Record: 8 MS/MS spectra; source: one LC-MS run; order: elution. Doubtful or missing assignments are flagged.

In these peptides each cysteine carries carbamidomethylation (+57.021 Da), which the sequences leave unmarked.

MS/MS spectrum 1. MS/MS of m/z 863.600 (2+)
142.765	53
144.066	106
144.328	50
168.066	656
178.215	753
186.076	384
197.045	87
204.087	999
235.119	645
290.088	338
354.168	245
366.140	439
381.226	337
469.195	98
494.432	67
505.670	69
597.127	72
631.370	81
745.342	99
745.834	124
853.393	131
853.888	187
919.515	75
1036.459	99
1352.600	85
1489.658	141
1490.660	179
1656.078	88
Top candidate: unassigned

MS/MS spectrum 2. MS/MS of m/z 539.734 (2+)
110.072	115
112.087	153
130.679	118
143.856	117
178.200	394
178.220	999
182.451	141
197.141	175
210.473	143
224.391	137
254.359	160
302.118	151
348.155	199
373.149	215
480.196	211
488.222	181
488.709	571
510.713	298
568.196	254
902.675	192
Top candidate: unknown

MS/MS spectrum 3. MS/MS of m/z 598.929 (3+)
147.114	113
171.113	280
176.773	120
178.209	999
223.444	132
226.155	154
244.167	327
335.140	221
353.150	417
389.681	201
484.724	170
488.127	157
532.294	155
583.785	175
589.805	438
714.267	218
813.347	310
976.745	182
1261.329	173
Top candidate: not identified

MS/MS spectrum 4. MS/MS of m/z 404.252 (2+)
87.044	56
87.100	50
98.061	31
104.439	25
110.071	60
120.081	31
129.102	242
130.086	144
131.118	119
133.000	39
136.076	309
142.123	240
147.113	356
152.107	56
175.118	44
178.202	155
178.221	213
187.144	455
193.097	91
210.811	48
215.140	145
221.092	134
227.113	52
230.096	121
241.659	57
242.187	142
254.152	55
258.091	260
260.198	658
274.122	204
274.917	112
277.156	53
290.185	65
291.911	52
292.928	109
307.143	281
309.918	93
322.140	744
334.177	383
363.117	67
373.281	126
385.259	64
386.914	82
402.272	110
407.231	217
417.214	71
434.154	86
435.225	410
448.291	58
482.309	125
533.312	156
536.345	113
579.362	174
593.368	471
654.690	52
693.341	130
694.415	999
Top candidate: ITGYIIK
P(correct): 95%
Could also be: n/a
Mods: none | Elemental formula: C39H66N8O10 | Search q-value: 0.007
Annotation: 694.415 = y6 | 322.140 = internal-TGY | 260.198 = y2 | 593.368 = y5 | 187.144 = a2 | 435.225 = b4 | 334.177 = internal-GYI | 147.113 = y1 | 136.076 = immonium Y | 129.102 = y1-H2O | 407.231 = a4 | 215.140 = b2 | 130.086 = y1-NH3 | 242.187 = y2-H2O | 221.092 = internal-GY | 373.281 = y3 | 536.345 = y4 | 193.097 = internal-GY-CO | 417.214 = b4-H2O | 254.152 = b3-H2O | 277.156 = internal-YI

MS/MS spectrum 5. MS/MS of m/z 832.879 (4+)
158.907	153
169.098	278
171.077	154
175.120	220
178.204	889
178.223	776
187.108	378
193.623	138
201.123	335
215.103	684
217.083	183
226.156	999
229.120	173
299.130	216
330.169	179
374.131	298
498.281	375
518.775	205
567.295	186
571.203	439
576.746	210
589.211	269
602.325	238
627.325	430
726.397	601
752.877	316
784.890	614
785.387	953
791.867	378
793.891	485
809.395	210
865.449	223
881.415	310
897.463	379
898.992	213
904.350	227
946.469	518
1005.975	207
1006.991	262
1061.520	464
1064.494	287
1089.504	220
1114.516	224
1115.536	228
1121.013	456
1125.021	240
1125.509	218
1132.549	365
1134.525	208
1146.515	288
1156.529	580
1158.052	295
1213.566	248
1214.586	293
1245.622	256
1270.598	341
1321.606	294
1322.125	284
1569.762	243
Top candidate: unassigned

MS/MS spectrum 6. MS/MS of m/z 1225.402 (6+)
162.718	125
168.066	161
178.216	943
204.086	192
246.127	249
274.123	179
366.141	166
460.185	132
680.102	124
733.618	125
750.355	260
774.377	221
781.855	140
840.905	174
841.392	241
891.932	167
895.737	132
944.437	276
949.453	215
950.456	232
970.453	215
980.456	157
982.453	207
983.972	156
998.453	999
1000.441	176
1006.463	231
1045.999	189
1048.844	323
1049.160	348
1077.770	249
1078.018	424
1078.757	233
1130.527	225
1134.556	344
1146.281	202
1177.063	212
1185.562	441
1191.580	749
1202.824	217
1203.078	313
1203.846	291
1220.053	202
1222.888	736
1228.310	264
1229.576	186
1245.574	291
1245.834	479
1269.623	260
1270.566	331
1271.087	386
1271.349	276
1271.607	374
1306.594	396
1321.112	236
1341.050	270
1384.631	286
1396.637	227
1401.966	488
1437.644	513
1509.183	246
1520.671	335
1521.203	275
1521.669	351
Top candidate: unidentified

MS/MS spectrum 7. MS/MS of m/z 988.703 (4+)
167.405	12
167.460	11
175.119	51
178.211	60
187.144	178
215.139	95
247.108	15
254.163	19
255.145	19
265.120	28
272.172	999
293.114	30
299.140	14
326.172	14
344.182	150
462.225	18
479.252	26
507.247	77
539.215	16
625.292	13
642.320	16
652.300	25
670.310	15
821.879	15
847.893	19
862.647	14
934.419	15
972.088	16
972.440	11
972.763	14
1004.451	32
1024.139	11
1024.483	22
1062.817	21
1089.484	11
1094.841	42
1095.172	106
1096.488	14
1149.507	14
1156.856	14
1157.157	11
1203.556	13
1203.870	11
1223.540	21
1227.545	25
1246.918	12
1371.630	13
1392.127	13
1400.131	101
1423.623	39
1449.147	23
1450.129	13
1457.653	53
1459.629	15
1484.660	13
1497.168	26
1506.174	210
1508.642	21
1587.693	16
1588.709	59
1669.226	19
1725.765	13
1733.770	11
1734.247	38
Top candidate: no peptide assigned

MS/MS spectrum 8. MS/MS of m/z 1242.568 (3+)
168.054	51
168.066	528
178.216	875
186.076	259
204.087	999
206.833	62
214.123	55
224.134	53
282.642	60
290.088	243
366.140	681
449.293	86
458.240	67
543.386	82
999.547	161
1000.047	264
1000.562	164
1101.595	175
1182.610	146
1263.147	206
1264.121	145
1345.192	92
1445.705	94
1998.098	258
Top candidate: no confident match

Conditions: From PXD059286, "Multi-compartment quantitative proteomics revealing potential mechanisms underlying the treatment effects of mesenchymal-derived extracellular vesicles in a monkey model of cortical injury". The material is from Macaca mulatta. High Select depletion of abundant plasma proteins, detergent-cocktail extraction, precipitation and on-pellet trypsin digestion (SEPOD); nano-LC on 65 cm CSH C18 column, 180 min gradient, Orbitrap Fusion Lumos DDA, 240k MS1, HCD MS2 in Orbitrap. Conditions of this sample: material: depleted plasma; health: cortical injury of primary motor cortex; time: 14 days after injury (before second infusion). The enzyme used for digestion was trypsin. These are HCD spectra acquired on Orbitrap Fusion Lumos.